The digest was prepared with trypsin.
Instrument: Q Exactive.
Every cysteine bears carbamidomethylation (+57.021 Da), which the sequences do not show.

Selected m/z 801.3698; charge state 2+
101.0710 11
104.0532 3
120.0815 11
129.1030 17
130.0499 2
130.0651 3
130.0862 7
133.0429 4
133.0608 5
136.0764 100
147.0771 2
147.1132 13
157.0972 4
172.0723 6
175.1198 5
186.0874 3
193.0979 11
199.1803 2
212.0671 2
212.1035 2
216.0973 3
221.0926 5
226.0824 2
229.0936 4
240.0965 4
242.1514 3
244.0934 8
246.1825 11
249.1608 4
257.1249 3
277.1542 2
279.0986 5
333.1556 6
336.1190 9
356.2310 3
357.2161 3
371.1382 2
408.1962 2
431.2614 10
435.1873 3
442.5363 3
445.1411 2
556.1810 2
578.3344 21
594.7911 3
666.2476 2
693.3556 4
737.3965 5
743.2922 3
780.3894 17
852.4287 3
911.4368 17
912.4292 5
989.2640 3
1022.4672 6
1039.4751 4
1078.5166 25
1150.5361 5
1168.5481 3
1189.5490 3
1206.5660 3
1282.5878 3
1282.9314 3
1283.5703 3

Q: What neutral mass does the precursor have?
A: Using (m/z − 1.00728) × 2, the mass is 1600.725 Da.

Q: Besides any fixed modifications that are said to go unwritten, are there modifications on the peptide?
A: Modifications to report: none.

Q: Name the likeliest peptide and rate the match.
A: VGYDQQMSDFGQVK, high

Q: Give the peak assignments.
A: {"101.0710": "immonium Q", "104.0532": "immonium M", "120.0815": "immonium F", "129.1030": "a2", "130.0862": "y1-NH3", "136.0764": "immonium Y", "147.1132": "y1", "157.0972": "b2", "186.0874": "internal GQ", "193.0979": "internal GY-CO", "216.0973": "internal DQ-CO", "221.0926": "internal GY", "244.0934": "internal DQ", "246.1825": "y2", "257.1249": "internal QQ", "279.0986": "internal YD", "333.1556": "internal FGQ", "336.1190": "internal GYD", "356.2310": "y3-H2O", "357.2161": "y3-NH3", "431.2614": "y4", "435.1873": "b4", "578.3344": "y5", "693.3556": "y6", "780.3894": "y7", "911.4368": "y8", "1022.4672": "y9-NH3", "1039.4751": "y9", "1150.5361": "y10-NH3", "1282.5878": "y11"}